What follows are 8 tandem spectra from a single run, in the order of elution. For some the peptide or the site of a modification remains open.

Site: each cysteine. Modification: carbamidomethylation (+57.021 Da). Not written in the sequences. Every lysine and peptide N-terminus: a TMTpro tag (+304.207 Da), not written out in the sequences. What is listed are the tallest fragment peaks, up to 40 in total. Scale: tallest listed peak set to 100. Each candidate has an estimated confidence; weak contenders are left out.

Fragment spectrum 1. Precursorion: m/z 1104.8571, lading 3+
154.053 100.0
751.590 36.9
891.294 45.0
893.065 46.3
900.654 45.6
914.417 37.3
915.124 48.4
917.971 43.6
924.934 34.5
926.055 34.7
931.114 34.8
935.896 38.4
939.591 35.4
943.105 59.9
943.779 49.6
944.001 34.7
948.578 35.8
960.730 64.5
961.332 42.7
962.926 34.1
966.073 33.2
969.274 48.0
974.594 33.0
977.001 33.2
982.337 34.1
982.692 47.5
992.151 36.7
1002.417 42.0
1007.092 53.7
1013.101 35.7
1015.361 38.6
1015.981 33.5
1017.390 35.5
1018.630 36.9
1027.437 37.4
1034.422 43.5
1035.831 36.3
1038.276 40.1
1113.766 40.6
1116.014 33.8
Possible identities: unidentified

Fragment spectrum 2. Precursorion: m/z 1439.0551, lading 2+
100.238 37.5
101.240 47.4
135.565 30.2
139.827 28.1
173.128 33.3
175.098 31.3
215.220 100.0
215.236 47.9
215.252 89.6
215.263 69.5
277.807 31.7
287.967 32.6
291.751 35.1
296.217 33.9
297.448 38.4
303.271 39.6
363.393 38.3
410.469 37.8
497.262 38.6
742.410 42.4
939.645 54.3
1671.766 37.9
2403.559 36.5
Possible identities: unassigned

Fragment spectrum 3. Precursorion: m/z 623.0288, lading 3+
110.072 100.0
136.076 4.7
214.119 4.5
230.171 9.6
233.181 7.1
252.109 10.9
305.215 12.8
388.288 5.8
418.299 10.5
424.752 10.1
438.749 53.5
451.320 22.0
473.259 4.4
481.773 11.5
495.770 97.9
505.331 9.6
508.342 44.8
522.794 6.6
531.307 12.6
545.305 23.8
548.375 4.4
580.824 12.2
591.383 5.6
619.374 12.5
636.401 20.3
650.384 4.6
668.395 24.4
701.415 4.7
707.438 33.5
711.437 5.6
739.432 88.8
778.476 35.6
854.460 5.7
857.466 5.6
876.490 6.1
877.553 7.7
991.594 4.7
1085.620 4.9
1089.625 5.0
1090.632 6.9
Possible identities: no reliable match

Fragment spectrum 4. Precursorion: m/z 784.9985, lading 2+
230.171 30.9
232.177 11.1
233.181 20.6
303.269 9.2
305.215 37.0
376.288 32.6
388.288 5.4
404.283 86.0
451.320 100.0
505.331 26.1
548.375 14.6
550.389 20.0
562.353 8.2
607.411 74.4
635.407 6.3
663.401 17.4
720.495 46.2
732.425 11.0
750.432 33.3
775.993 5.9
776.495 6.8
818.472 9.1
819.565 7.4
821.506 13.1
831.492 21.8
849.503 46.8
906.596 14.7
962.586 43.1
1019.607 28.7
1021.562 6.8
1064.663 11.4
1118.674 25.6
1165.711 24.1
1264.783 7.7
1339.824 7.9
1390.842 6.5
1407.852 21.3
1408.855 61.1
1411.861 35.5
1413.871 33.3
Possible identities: unassigned

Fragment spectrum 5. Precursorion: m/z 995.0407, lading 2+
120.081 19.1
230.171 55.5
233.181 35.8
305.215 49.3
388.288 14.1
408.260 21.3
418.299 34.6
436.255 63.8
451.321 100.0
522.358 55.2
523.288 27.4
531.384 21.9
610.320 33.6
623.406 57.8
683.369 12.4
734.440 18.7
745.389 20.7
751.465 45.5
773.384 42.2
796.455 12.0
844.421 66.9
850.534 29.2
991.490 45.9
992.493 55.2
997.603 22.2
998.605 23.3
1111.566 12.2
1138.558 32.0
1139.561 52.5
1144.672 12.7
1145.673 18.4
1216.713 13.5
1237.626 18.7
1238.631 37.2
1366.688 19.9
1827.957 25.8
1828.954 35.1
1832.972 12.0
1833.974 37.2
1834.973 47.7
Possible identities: unassigned

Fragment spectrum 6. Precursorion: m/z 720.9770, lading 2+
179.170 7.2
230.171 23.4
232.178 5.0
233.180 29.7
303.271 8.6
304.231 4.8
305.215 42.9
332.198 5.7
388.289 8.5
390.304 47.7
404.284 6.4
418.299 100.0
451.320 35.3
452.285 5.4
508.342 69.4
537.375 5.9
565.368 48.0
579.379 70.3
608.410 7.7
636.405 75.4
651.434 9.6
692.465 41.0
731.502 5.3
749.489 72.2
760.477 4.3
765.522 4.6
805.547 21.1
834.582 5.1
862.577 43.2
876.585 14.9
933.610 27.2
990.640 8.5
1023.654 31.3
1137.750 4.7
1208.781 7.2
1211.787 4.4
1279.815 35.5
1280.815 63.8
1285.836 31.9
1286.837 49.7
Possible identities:
1. IFALLAGK, highly likely, 90%
Modifications: only the fixed ones
Formula: C57[13C]14H119N11[15N]4O15
Mass error: +2.3 ppm
Backbone bonds with an ion: 7 of 7
Order not fixed by the main ion series: none
Identified fragments:
305.22: tag ion
332.20: int. FAL
390.30: a1
418.30: b1
451.32: y1
508.34: y2
537.38: a2
565.37: b2
579.38: y3
608.41: a3
636.41: b3
692.47: y4
749.49: b4
805.55: y5
834.58: a5
862.58: b5
876.59: y6
933.61: b6
990.64: b7
1023.65: y7

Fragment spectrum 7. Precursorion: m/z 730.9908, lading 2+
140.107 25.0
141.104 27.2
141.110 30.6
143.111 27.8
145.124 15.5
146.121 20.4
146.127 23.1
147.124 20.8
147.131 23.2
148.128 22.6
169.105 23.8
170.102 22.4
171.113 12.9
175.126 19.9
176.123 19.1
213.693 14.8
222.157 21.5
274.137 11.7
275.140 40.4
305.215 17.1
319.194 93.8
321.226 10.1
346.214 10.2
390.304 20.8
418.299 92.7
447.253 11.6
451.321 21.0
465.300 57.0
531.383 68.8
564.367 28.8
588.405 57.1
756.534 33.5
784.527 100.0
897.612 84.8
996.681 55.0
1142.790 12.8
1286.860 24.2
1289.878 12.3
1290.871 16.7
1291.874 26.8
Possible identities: unknown

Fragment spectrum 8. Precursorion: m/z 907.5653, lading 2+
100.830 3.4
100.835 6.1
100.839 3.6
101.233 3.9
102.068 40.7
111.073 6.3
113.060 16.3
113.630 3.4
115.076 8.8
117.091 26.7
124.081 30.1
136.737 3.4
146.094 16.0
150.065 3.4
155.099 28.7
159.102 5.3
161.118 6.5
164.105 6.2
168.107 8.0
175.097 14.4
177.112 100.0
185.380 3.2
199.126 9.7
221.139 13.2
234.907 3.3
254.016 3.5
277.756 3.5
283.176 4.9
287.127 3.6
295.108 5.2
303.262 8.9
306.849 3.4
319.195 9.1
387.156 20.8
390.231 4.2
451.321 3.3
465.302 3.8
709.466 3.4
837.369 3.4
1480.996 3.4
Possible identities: unassigned

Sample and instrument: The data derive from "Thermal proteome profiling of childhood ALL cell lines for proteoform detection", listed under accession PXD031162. The sample is from Homo sapiens. Conditions of this sample: material: cells; health: childhood B cell precursor acute lymphoblastic leukemia; extract: soluble protein after heat treatment; fraction: 56. Proteins were digested with trypsin. Acquisition: HCD on Q Exactive HF.